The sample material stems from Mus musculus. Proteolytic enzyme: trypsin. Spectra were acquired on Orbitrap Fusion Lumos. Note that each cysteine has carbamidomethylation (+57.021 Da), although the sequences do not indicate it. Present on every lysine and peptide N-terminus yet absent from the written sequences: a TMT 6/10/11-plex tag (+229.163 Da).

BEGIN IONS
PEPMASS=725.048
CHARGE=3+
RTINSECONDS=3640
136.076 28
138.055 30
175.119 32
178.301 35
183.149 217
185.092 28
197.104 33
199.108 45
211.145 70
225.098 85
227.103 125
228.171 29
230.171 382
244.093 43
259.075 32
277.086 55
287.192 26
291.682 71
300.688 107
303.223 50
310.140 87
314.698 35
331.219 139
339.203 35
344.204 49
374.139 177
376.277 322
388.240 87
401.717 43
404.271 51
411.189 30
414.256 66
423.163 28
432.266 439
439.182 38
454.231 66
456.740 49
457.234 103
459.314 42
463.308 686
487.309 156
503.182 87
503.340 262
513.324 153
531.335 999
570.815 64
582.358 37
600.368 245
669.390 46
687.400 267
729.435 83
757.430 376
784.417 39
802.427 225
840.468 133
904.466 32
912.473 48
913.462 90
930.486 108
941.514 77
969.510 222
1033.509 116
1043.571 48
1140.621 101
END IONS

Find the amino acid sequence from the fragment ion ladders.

The precursor m/z of 725.048 at charge 3+ translates to a neutral mass of 2172.122 Da.

y ladder (C-terminus first), start = water + proton (19.018):
y1 376.277: +357.259 = K(+229.16)
y2 463.308: +87.031 = S
y3 600.368: +137.060 = H
y4 687.400: +87.032 = S
y5 802.427: +115.027 = D
y6 930.486: +128.059 = Q
y7 1043.571: +113.085 = L/I
y8 1140.621: +97.050 = P
The last y ion falls 1032.51 short of MH+, which corresponds to residues left unassigned

b series, read from the N-terminus, beginning at a proton (1.007):
b1 331.219: +330.212 = T with the terminal +229.16
b2 432.266: +101.047 = T
b3 531.335: +99.069 = V
b5 757.430: +226.095 = a gap (could be E + P, in either order)
b6 904.466: +147.036 = M(+15.99)
b7 1033.509: +129.043 = E

These steps get as far as TTV<gap 226.095>M[+15.9949]EPLQDSHSK, leaving the gaps open. I and L are not distinguished.

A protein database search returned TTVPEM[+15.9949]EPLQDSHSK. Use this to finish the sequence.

Gap 226.095 -> PE (226.095)
Its calculated mass is 2172.114 Da, and the precursor gives 2172.122.

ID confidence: 0.99
Fragment annotation: {"183.149": "internal-PL-CO", "197.104": "internal-SH-CO", "199.108": "internal-PE-CO", "211.145": "internal-PL", "225.098": "internal-SH", "227.103": "internal-PE", "230.171": "cleaved tag", "244.093": "internal-QD", "259.075": "internal-EM[+15.9949]-H2O", "277.086": "internal-EM[+15.9949]", "291.682": "y3-H2O++", "300.688": "y3++", "303.223": "a1+", "331.219": "b1+", "339.203": "internal-PLQ", "344.204": "y4++", "374.139": "internal-PEM[+15.9949]", "376.277": "y1+", "401.717": "y5++", "404.271": "a2+", "414.256": "b2-H2O+", "432.266": "b2+", "454.231": "internal-PLQD", "456.740": "y6-H2O++", "457.234": "y6-NH3++", "463.308": "y2+", "503.182": "internal-PEM[+15.9949]E", "503.340": "a3+", "513.324": "b3-H2O+", "531.335": "b3+", "570.815": "y8++", "582.358": "y3-H2O+", "600.368": "y3+", "669.390": "y4-H2O+", "687.400": "y4+", "729.435": "a5+", "757.430": "b5+", "784.417": "y5-H2O+", "802.427": "y5+", "840.468": "b6-CH4SO+", "904.466": "b6+", "912.473": "y6-H2O+", "913.462": "y6-NH3+", "930.486": "y6+", "969.510": "b7-CH4SO+", "1033.509": "b7+", "1043.571": "y7+", "1140.621": "y8+"}